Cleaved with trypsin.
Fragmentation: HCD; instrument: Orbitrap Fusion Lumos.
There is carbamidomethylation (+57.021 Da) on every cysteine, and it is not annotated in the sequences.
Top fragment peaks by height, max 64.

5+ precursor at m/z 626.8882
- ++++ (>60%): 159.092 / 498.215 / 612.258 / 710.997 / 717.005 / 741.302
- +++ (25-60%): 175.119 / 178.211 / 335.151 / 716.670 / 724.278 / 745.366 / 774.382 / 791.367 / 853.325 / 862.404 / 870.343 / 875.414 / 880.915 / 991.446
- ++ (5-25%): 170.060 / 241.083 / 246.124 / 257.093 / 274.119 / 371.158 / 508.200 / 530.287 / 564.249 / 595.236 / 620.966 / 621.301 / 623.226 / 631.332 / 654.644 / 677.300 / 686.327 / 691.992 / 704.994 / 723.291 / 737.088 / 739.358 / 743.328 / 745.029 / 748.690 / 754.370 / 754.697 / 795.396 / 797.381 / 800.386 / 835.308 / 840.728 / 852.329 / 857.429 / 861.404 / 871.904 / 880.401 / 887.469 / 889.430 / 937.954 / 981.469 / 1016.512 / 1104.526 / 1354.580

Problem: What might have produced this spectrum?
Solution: WSSTSPHRPTFSPATHPSEGLEENYCR
Match probability: 99%

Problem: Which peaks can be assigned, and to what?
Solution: {"159.092": "imm W", "175.119": "y1+", "246.124": "a2+", "274.119": "b2+", "335.151": "y2+", "371.158": "y5++", "498.215": "y3+", "595.236": "y4-NH3+", "612.258": "y4+", "654.644": "b18+++", "677.300": "y11++", "686.327": "b12++", "716.670": "b20+++", "717.005": "b20+++ iso1", "723.291": "y5-H2O+", "724.278": "y5-NH3+", "741.302": "y5+", "754.370": "b21+++", "797.381": "b22+++", "852.329": "y6-H2O+", "853.325": "y6-NH3+", "861.404": "y22+++", "870.343": "y6+", "880.401": "y15++", "880.915": "b16-NH3++", "889.430": "b16++", "937.954": "b17++", "981.469": "b18++"}

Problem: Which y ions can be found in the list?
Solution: y1, y2, y3, y4, y5, y6, y11, y15 and y22.